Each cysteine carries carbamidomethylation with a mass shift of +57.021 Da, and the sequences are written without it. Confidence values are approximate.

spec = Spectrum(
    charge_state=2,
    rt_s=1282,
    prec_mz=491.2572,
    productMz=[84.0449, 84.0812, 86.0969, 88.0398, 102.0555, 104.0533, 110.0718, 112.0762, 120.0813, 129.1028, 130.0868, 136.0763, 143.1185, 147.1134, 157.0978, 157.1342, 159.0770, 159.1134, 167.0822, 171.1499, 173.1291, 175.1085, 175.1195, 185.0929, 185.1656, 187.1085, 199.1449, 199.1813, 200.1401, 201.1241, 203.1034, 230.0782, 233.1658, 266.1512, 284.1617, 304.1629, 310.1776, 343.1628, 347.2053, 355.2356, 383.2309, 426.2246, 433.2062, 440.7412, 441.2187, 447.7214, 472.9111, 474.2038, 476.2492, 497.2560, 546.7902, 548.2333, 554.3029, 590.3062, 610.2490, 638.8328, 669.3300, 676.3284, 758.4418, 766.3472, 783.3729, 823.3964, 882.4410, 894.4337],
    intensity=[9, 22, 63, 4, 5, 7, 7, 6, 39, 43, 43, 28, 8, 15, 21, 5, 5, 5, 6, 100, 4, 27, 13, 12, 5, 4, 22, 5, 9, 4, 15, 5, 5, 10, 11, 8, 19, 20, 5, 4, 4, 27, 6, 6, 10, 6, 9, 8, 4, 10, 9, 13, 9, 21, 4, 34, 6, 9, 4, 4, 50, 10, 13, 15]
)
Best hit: VVNDLMYK
Chance of being right: 99%
Close rivals: none found
Modifications: none
Error: -0.3 ppm
Intensity explained: 52%
Backbone bonds with an ion: 7 of 7
Observed mass: 980.500 Da
Residues the ladder does not order: none
Interpreted peaks: a2 at 171.1499; imm(L/I) at 86.0969; y6 at 783.3729; y1-NH3 at 130.0868; y1-H2O at 129.1028; imm(Y) at 136.0763; b2 at 199.1449; imm(K-NH3) at 84.0812; int. NDL at 343.1628; y2 at 310.1776; y1 at 147.1134; y7 at 882.4410; y3 at 441.2187; y4 at 554.3029; int. NDLM at 474.2038; imm(M) at 104.0533; y5 at 669.3300; int. ND at 230.0782; imm(D) at 88.0398; y6-NH3 at 766.3472

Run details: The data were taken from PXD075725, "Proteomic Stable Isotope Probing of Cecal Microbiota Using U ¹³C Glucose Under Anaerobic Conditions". Sample details: organism: mouse cecal microbiota; treatment: 100% U-13C glucose labelling; medium: deoxygenated M9 medium with 0.3 g/L sodium thioglycolate; setting: anaerobic incubation. Proteins were proteolysed with trypsin. Instrument and fragmentation method: Orbitrap Fusion Lumos, HCD.